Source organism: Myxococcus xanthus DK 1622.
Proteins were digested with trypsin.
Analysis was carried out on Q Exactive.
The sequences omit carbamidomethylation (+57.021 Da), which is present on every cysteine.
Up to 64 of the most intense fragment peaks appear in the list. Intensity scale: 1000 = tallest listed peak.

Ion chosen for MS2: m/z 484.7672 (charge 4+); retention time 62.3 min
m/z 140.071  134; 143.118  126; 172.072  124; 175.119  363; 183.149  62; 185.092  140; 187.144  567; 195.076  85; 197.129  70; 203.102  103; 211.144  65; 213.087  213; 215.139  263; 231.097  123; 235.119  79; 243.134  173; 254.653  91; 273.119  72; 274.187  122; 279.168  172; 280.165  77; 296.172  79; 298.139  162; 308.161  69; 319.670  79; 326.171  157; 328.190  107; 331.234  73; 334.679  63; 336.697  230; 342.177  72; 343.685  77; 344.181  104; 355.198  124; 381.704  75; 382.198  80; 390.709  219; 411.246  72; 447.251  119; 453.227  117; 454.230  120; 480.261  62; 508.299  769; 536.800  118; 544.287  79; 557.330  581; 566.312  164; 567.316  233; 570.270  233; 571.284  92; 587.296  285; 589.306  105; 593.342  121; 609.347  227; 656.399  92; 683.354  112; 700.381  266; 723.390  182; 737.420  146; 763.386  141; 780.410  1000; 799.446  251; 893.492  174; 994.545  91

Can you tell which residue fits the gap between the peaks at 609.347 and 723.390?
The gap comes to 114.043. The residue that fits is asparagine (N), residue mass 114.043.

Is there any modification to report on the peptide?
The answer is no.

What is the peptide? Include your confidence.
MKVNNILETIGNTPHVR, 0.99

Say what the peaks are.
y1	175.119
y2	274.187
y3	411.246
y4	508.299
y4 2+	254.653
y5	609.347
y6	723.390
y7	780.410
y7 2+	390.709
y8	893.492
y8 2+	447.251
y9	994.545
b5	587.296
b6	700.381
y5-H2O 2+	296.172
y7-NH3	763.386
y7-H2O 2+	381.704
y7-NH3 2+	382.198
b5-NH3	570.270
b6-NH3	683.354
b6-NH3 2+	342.177
p-H2O 4+	480.261
int GN	172.072
int TI-CO	187.144
int TI-H2O	197.129
int ET-CO	203.102
int ET-H2O	213.087
int TI	215.139
int ET	231.097
int PH	235.119
int LE	243.134
int GNT	273.119
int LET-H2O	326.171
int LET	344.181